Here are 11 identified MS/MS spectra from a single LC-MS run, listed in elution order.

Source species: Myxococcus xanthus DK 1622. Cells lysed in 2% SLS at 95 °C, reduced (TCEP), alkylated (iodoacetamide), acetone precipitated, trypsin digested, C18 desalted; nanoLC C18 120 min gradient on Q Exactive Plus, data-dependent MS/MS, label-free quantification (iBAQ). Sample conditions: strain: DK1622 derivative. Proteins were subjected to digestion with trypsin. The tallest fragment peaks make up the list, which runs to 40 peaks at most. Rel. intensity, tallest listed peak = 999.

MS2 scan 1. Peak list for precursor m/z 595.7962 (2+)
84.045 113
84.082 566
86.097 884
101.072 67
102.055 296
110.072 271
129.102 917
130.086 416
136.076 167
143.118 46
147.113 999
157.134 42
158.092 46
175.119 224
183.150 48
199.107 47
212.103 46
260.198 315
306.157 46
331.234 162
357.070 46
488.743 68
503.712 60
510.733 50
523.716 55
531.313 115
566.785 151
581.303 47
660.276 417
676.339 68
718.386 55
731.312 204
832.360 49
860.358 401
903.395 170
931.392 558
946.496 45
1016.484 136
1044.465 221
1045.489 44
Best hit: RMEAGDAEALK [near certain, 99%]
PTMs: none
Elemental formula: C48H83N15O18S
Precursor error: +1.4 ppm
Source protein: Arginine--tRNA ligase (argS, Q1D785)
Position in protein: 218-228
Precursor neutral mass: 1189.578 Da
Interpreted peaks:
84.045 113 imm(E-H2O)
84.082 566 imm(K-NH3)
86.097 884 imm(L/I)
101.072 67 ?
102.055 296 imm(E)
110.072 271 ?
129.102 917 y1-H2O
130.086 416 y1-NH3
136.076 167 ?
143.118 46 ?
147.113 999 y1
157.134 42 ?
158.092 46 ?
175.119 224 ?
183.150 48 ?
199.107 47 ?
212.103 46 ?
260.198 315 y2
306.157 46 ?
331.234 162 y3
357.070 46 ?
488.743 68 ?
503.712 60 ?
510.733 50 ?
523.716 55 ?
531.313 115 y5
566.785 151 ?
581.303 47 ?
660.276 417 b6
676.339 68 ?
718.386 55 ?
731.312 204 b7
832.360 49 a8
860.358 401 b8
903.395 170 a9
931.392 558 b9
946.496 45 ?
1016.484 136 ?
1044.465 221 ?
1045.489 44 ?

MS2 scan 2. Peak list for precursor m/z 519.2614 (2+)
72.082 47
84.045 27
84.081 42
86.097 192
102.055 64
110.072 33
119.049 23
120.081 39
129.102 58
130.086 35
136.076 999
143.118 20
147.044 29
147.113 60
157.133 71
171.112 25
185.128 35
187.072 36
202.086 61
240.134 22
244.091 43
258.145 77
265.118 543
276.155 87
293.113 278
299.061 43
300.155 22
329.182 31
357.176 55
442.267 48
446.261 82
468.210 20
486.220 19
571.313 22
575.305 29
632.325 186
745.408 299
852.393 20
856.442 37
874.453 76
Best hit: YELGEGIEK [near certain, 99%]
PTMs: none
Elemental formula: C46H72N10O17
Precursor error: +0.5 ppm
Source protein: Elongation factor Ts (tsf, Q1D1I0)
Position in protein: 193-201
Precursor neutral mass: 1036.508 Da
Interpreted peaks:
72.082 47 ?
84.045 27 imm(E-H2O)
84.081 42 imm(K-NH3)
86.097 192 imm(L/I)
102.055 64 imm(E)
110.072 33 ?
119.049 23 ?
120.081 39 ?
129.102 58 y1-H2O
130.086 35 y1-NH3
136.076 999 imm(Y)
143.118 20 internal LG-CO
147.044 29 ?
147.113 60 y1
157.133 71 ?
171.112 25 internal LG
185.128 35 ?
187.072 36 internal GE
202.086 61 ?
240.134 22 ?
244.091 43 internal GEG
258.145 77 y2-H2O
265.118 543 a2
276.155 87 y2
293.113 278 b2
299.061 43 ?
300.155 22 internal ELG
329.182 31 ?
357.176 55 internal LGEG
442.267 48 ?
446.261 82 y4
468.210 20 ?
486.220 19 ?
571.313 22 ?
575.305 29 y5
632.325 186 y6
745.408 299 y7
852.393 20 ?
856.442 37 y8-H2O
874.453 76 y8

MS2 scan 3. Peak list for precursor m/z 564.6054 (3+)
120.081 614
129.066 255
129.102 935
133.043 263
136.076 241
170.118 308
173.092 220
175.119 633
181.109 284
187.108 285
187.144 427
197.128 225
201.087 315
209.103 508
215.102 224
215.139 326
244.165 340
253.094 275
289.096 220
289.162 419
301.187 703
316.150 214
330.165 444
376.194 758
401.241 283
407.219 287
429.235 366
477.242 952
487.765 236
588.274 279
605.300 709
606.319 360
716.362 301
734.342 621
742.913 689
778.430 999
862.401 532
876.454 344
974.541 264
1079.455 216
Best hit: LTDVLAGC[+57.0215]GAEQTSGGR [near certain, 99%]
PTMs: carbamidomethylation on C8
Elemental formula: C67H114N22O27S
Precursor error: -0.0 ppm
Source protein: UDP-N-acetylmuramoyl-L-alanyl-D-glutamate--2,6-diaminopimelate ligase (murE, Q1D0S5)
Position in protein: 3-19
Precursor neutral mass: 1690.794 Da
Interpreted peaks:
120.081 614 ?
129.066 255 internal AG
129.102 935 ?
133.043 263 imm(C(cam))
136.076 241 ?
170.118 308 ?
173.092 220 internal AE-CO
175.119 633 y1
181.109 284 ?
187.108 285 internal DV-CO
187.144 427 a2
197.128 225 b2-H2O
201.087 315 internal AE
209.103 508 ?
215.102 224 internal DV
215.139 326 b2
244.165 340 ?
253.094 275 ?
289.096 220 internal AGC[+57.0215]
289.162 419 y3
301.187 703 ?
316.150 214 internal TDV
330.165 444 b3
376.194 758 y4
401.241 283 a4
407.219 287 ?
429.235 366 b4
477.242 952 y5
487.765 236 ?
588.274 279 y6-NH3
605.300 709 y6
606.319 360 ?
716.362 301 ?
734.342 621 y7
742.913 689 ?
778.430 999 ?
862.401 532 y9
876.454 344 ?
974.541 264 ?
1079.455 216 y11

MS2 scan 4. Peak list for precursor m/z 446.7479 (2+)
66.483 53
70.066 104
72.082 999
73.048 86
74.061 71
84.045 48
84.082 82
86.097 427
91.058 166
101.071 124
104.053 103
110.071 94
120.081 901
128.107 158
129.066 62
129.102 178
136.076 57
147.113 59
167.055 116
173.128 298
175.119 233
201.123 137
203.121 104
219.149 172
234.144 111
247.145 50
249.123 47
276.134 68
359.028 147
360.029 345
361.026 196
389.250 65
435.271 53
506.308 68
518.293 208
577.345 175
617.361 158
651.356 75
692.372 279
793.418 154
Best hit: VTDAALFR [near certain, 99%]
PTMs: none
Elemental formula: C40H65N11O12
Precursor error: -0.2 ppm
Source protein: SWIM zinc finger domain protein (MXAN_0141, Q1DFZ9)
Position in protein: 45-52
Precursor neutral mass: 891.481 Da
Interpreted peaks:
66.483 53 ?
70.066 104 ?
72.082 999 imm(V)
73.048 86 ?
74.061 71 imm(T)
84.045 48 ?
84.082 82 ?
86.097 427 imm(L/I)
91.058 166 ?
101.071 124 ?
104.053 103 ?
110.071 94 ?
120.081 901 imm(F)
128.107 158 ?
129.066 62 ?
129.102 178 ?
136.076 57 ?
147.113 59 ?
167.055 116 ?
173.128 298 a2
175.119 233 y1
201.123 137 b2
203.121 104 ?
219.149 172 ?
234.144 111 ?
247.145 50 ?
249.123 47 ?
276.134 68 ?
359.028 147 ?
360.029 345 ?
361.026 196 ?
389.250 65 ?
435.271 53 y3
506.308 68 y4
518.293 208 ?
577.345 175 y5
617.361 158 ?
651.356 75 ?
692.372 279 y6
793.418 154 y7

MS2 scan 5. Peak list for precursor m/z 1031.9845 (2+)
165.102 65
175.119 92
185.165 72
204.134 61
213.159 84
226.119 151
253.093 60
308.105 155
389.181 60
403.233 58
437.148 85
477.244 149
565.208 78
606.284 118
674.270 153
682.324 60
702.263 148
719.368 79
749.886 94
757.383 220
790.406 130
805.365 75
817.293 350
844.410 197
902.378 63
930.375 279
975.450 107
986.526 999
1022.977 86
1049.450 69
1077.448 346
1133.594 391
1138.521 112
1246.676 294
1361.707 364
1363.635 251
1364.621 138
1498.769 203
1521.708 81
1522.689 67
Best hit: FC[+57.0215]EQHDLFPVALESTGGR [near certain, 99%]
PTMs: carbamidomethylation on C2
Elemental formula: C90H135N25O29S
Precursor error: -1.6 ppm
Source protein: General secretion protein E N-terminal domain protein (MXAN_6863, Q1CX93)
Position in protein: 82-99
Precursor neutral mass: 2061.954 Da
Interpreted peaks:
165.102 65 ?
175.119 92 y1
185.165 72 ?
204.134 61 ?
213.159 84 ?
226.119 151 ?
253.093 60 internal HD
308.105 155 b2
389.181 60 ?
403.233 58 ?
437.148 85 b3
477.244 149 y5
565.208 78 b4
606.284 118 y6
674.270 153 a5
682.324 60 ?
702.263 148 b5
719.368 79 y7
749.886 94 y14 2+
757.383 220 ?
790.406 130 y8
805.365 75 ?
817.293 350 b6
844.410 197 ?
902.378 63 a7
930.375 279 b7
975.450 107 ?
986.526 999 y10
1022.977 86 precursor-H2O 2+
1049.450 69 a8
1077.448 346 b8
1133.594 391 y11
1138.521 112 ?
1246.676 294 y12
1361.707 364 y13
1363.635 251 ?
1364.621 138 ?
1498.769 203 y14
1521.708 81 ?
1522.689 67 ?

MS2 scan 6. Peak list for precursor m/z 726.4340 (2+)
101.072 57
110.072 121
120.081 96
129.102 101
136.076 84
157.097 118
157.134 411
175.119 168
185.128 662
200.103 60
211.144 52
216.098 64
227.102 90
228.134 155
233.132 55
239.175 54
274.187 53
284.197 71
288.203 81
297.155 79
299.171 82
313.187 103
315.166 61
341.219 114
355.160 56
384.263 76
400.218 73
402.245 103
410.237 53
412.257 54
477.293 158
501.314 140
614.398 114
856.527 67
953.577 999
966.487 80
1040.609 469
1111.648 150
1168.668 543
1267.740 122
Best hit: ALVGASPELLVQVR [near certain, 99%]
PTMs: none
Elemental formula: C65H114N18O19
Precursor error: +1.8 ppm
Source protein: Anthranilate synthase, component I (MXAN_6072, Q1CZG6)
Position in protein: 288-301
Precursor neutral mass: 1450.853 Da
Interpreted peaks:
101.072 57 imm(Q)
110.072 121 ?
120.081 96 ?
129.102 101 internal VG-CO
136.076 84 ?
157.097 118 internal VG
157.134 411 a2
175.119 168 y1
185.128 662 b2
200.103 60 ?
211.144 52 ?
216.098 64 internal GAS
227.102 90 internal PE
228.134 155 internal VQ
233.132 55 ?
239.175 54 ?
274.187 53 y2
284.197 71 b3
288.203 81 ?
297.155 79 ?
299.171 82 ?
313.187 103 ?
315.166 61 internal VGAS
341.219 114 b4
355.160 56 ?
384.263 76 a5
400.218 73 ?
402.245 103 y3
410.237 53 ?
412.257 54 b5
477.293 158 y8 2+
501.314 140 y4
614.398 114 y5
856.527 67 y7
953.577 999 y8
966.487 80 ?
1040.609 469 y9
1111.648 150 y10
1168.668 543 y11
1267.740 122 y12

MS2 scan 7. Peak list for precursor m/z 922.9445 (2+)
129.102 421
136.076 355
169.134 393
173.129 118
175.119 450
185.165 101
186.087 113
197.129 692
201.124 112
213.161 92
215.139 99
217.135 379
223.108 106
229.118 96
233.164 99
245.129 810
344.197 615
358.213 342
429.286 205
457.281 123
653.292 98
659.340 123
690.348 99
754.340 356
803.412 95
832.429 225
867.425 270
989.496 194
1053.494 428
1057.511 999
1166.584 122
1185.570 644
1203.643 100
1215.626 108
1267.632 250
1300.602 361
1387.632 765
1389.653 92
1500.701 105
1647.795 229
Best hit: ASNTGFTLWLTGM[+15.9949]SGTGK [very likely, 90%]
PTMs: oxidation on M13
Elemental formula: C80H125N21O27S
Precursor error: -1.6 ppm
Source protein: Adenylyl-sulfate kinase (MXAN_4064, Q1D531)
Position in protein: 2-19
Precursor neutral mass: 1843.874 Da
Interpreted peaks:
129.102 421 y1-H2O
136.076 355 ?
169.134 393 ?
173.129 118 ?
175.119 450 ?
185.165 101 ?
186.087 113 ?
197.129 692 ?
201.124 112 ?
213.161 92 ?
215.139 99 ?
217.135 379 ?
223.108 106 ?
229.118 96 ?
233.164 99 ?
245.129 810 ?
344.197 615 ?
358.213 342 ?
429.286 205 ?
457.281 123 ?
653.292 98 y7
659.340 123 ?
690.348 99 ?
754.340 356 y8
803.412 95 ?
832.429 225 ?
867.425 270 y9
989.496 194 ?
1053.494 428 y10
1057.511 999 ?
1166.584 122 y11
1185.570 644 ?
1203.643 100 ?
1215.626 108 ?
1267.632 250 y12
1300.602 361 ?
1387.632 765 ?
1389.653 92 ?
1500.701 105 ?
1647.795 229 ?

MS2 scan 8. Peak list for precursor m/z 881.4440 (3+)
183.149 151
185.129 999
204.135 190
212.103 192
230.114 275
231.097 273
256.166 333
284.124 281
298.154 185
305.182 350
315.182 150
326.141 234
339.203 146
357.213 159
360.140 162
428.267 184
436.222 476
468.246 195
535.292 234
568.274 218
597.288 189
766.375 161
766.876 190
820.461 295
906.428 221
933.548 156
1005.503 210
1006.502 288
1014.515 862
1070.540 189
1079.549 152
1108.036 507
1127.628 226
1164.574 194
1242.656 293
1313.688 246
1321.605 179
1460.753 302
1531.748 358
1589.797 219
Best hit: ALATEEPNNLEFADGHITALVMTGK [near certain, 99%]
PTMs: none
Elemental formula: C115H184N30O39S
Precursor error: +1.7 ppm
Source protein: MJ0042 family finger-like domain/tetratricopeptide repeat protein (MXAN_1942, Q1DAZ3)
Position in protein: 1162-1186
Precursor neutral mass: 2641.310 Da
Interpreted peaks:
183.149 151 ?
185.129 999 b2
204.135 190 y2
212.103 192 internal PN
230.114 275 ?
231.097 273 internal TE
256.166 333 b3
284.124 281 ?
298.154 185 ?
305.182 350 y3
315.182 150 ?
326.141 234 ?
339.203 146 b4-H2O
357.213 159 b4
360.140 162 internal TEE
428.267 184 ?
436.222 476 y4
468.246 195 b5-H2O
535.292 234 y5
568.274 218 internal PNNLE
597.288 189 b6-H2O
766.375 161 ?
766.876 190 ?
820.461 295 y8
906.428 221 ?
933.548 156 y9
1005.503 210 y19-H2O 2+
1006.502 288 ?
1014.515 862 y19 2+
1070.540 189 ?
1079.549 152 ?
1108.036 507 ?
1127.628 226 y11
1164.574 194 ?
1242.656 293 y12
1313.688 246 y13
1321.605 179 ?
1460.753 302 y14
1531.748 358 ?
1589.797 219 y15

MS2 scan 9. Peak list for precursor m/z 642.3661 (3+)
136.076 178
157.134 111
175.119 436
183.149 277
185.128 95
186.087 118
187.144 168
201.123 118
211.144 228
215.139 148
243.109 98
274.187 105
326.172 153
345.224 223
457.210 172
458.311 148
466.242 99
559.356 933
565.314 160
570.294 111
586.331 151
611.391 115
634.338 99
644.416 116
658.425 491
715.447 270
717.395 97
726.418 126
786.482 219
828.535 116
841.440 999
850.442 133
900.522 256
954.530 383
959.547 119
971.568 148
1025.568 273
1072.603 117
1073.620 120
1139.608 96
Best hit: VRELLDDIANQVTLAVR [near certain, 99%]
PTMs: none
Elemental formula: C83H145N25O27
Precursor error: +1.2 ppm
Source protein: Methyl-accepting chemotaxis protein (MXAN_6027, Q1CZL1)
Position in protein: 416-432
Precursor neutral mass: 1924.076 Da
Interpreted peaks:
136.076 178 ?
157.134 111 internal IA-CO
175.119 436 y1
183.149 277 ?
185.128 95 internal IA
186.087 118 internal AN
187.144 168 internal TL-CO
201.123 118 internal VT
211.144 228 ?
215.139 148 internal TL
243.109 98 internal NQ
274.187 105 y2
326.172 153 ?
345.224 223 y3
457.210 172 ?
458.311 148 y4
466.242 99 ?
559.356 933 y5
565.314 160 ?
570.294 111 ?
586.331 151 ?
611.391 115 b5
634.338 99 b11 2+
644.416 116 ?
658.425 491 y6
715.447 270 ?
717.395 97 ?
726.418 126 b6
786.482 219 y7
828.535 116 ?
841.440 999 b7
850.442 133 ?
900.522 256 y8
954.530 383 b8
959.547 119 ?
971.568 148 y9
1025.568 273 b9
1072.603 117 ?
1073.620 120 ?
1139.608 96 b10

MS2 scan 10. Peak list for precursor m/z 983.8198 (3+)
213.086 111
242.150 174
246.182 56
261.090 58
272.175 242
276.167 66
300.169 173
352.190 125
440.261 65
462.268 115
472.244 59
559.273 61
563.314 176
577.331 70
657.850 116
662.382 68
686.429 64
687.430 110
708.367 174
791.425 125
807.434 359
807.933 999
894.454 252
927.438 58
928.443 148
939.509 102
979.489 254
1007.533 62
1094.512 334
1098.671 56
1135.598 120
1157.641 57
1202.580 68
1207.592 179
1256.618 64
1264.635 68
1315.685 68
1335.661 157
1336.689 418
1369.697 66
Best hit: ETLQSPAVQQFWAQQLDGMEVTSVTR [very likely, 90%]
PTMs: none
Elemental formula: C128H201N35O43S
Precursor error: +1.3 ppm
Source protein: Non-ribosomal peptide synthase (MXAN_4414, Q1D438)
Position in protein: 3015-3040
Precursor neutral mass: 2948.438 Da
Interpreted peaks:
213.086 111 b2-H2O
242.150 174 ?
246.182 56 ?
261.090 58 ?
272.175 242 ?
276.167 66 y2
300.169 173 ?
352.190 125 ?
440.261 65 ?
462.268 115 y4
472.244 59 b4
559.273 61 b5
563.314 176 y5
577.331 70 ?
657.850 116 ?
662.382 68 y6
686.429 64 ?
687.430 110 ?
708.367 174 ?
791.425 125 y7
807.434 359 ?
807.933 999 ?
894.454 252 ?
927.438 58 ?
928.443 148 ?
939.509 102 ?
979.489 254 y9
1007.533 62 ?
1094.512 334 y10
1098.671 56 ?
1135.598 120 ?
1157.641 57 ?
1202.580 68 ?
1207.592 179 y11
1256.618 64 ?
1264.635 68 ?
1315.685 68 ?
1335.661 157 y12
1336.689 418 ?
1369.697 66 ?

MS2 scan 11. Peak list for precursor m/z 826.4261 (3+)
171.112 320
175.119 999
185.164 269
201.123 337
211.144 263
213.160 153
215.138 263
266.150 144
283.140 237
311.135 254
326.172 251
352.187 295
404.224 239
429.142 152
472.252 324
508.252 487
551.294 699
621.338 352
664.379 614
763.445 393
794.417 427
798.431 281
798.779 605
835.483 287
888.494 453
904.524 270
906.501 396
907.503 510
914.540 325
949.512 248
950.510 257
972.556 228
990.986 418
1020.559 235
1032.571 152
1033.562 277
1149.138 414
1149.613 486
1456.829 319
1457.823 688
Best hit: AEGGVSLLTGGGETVEADAVLFATGR [very likely, 90%]
PTMs: none
Elemental formula: C106H173N29O39
Precursor error: +4.8 ppm
Source protein: Glutathione reductase (gor, Q1D9Y5)
Position in protein: 239-264
Precursor neutral mass: 2476.256 Da
Interpreted peaks:
171.112 320 ?
175.119 999 y1
185.164 269 ?
201.123 337 ?
211.144 263 ?
213.160 153 ?
215.138 263 ?
266.150 144 ?
283.140 237 ?
311.135 254 ?
326.172 251 ?
352.187 295 ?
404.224 239 y4
429.142 152 ?
472.252 324 ?
508.252 487 ?
551.294 699 y5
621.338 352 ?
664.379 614 y6
763.445 393 y7
794.417 427 ?
798.431 281 ?
798.779 605 ?
835.483 287 ?
888.494 453 ?
904.524 270 ?
906.501 396 ?
907.503 510 ?
914.540 325 ?
949.512 248 y9
950.510 257 y9 M+1
972.556 228 ?
990.986 418 ?
1020.559 235 y10
1032.571 152 ?
1033.562 277 ?
1149.138 414 ?
1149.613 486 ?
1456.829 319 ?
1457.823 688 ?